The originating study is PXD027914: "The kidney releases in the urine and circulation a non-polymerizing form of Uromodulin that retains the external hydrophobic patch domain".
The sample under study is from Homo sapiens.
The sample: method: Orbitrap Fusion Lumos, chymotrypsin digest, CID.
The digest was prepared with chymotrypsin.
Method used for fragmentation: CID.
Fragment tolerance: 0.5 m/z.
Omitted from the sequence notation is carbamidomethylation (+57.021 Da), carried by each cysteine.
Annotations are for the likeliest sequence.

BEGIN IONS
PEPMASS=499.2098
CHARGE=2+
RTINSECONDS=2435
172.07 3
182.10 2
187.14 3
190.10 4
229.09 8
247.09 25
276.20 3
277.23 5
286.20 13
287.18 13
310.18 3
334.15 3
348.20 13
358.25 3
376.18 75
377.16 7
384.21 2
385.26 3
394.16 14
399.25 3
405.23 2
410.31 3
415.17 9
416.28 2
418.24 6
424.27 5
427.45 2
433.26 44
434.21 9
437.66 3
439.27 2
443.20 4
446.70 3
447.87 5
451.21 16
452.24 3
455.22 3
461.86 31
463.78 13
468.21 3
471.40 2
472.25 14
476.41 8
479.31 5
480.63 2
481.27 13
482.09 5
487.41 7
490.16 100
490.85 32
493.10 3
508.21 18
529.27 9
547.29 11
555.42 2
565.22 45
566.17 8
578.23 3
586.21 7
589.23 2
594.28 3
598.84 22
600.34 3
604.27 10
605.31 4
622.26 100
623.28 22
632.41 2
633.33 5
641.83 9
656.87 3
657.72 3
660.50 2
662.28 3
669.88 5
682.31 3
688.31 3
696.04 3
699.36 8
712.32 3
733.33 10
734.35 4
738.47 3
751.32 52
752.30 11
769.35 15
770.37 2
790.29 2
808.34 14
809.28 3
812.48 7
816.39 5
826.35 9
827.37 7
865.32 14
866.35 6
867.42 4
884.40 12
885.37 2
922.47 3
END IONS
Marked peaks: 190.10 = y(3), 247.09 = y(4), 394.16 = y(5), 451.21 = y(6), 508.21 = y(7), 565.22 = y(8), 622.26 = y(9), 769.35 = y(10), 826.35 = y(11), 376.18 = b(5), 433.26 = b(6), 547.29 = b(8), 604.27 = b(9), 751.32 = b(10), 808.34 = b(11), 865.32 = b(12), 358.25 = b(5)-H2O, 415.17 = b(6)-H2O, 472.25 = b(7)-H2O, 529.27 = b(8)-H2O, 586.21 = b(9)-H2O, 733.33 = b(10)-H2O, 790.29 = b(11)-H2O, 348.20 = a(5), 405.23 = a(6), 416.28 = b(6)-H2O M+1, 434.21 = b(6) M+1, 452.24 = y(6) M+1, 566.17 = y(8) M+1, 605.31 = b(9) M+1, 623.28 = y(9) M+1, 734.35 = b(10)-H2O M+1, 752.30 = b(10) M+1, 770.37 = y(10) M+1, 809.28 = b(11) M+1, 866.35 = b(12) M+1
Hits:
1. GGGGFGGGGFGGGG [99%]
Mods: none | Molecular formula: C42H56N14O15 | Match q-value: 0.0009 | Neutral mass: 996.405 Da | Order not fixed by the main ion series: none